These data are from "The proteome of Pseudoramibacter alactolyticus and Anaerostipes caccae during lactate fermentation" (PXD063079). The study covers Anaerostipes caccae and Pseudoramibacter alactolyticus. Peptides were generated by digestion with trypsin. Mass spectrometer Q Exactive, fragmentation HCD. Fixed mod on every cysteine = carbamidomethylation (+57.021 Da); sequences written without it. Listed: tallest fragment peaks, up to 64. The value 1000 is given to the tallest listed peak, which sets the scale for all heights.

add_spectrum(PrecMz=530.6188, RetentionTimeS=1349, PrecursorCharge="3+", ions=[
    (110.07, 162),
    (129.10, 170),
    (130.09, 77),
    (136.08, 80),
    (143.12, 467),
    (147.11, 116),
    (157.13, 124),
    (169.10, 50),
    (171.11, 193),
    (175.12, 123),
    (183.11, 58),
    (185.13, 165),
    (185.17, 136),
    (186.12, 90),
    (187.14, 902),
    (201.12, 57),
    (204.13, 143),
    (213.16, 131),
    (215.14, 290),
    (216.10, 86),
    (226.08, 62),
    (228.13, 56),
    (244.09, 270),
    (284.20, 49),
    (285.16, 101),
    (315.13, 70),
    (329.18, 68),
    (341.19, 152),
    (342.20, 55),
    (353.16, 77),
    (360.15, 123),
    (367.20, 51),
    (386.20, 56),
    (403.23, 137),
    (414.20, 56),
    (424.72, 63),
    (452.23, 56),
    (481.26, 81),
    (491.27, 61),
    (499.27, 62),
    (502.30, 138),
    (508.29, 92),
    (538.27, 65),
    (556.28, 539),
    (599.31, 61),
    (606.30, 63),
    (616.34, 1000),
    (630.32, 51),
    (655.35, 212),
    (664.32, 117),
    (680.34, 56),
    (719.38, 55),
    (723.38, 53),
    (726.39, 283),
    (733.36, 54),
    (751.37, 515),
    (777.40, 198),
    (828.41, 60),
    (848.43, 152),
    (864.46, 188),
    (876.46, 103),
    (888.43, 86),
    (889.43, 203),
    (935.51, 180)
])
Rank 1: GTLHVGDAIAVGSAHGK (almost certain, 99%)
Formula: C68H112N22O22
Calculated mass: 1588.8322 Da
Precursor mass error: +1.5 ppm
Matched intensity: 38%
Protein: Translation initiation factor IF-2 (infB, B0MD24)
Residues: 489-505
Measured neutral mass: 1588.835 Da
Order not shown by the fragments: G1-V5, G6-D7, S13-A14
Peak annotations: 110.07 [imm H] | 129.10 [y1-H2O] | 130.09 [y1-NH3] | 147.11 [y1] | 186.12 [y2-H2O] | 204.13 [y2] | 216.10 [internal GSA] | 228.13 [internal AVG] | 244.09 [internal GDA] | 284.20 [internal IAV] | 341.19 [y3] | 353.16 [internal GSAH] | 499.27 [y5] | 508.29 [b5] | 538.27 [y6-H2O] | 556.28 [y6] | 655.35 [y7] | 680.34 [b7] | 723.38 [a8] | 726.39 [y8] | 733.36 [b8-H2O] | 751.37 [b8] | 864.46 [b9] | 935.51 [b10]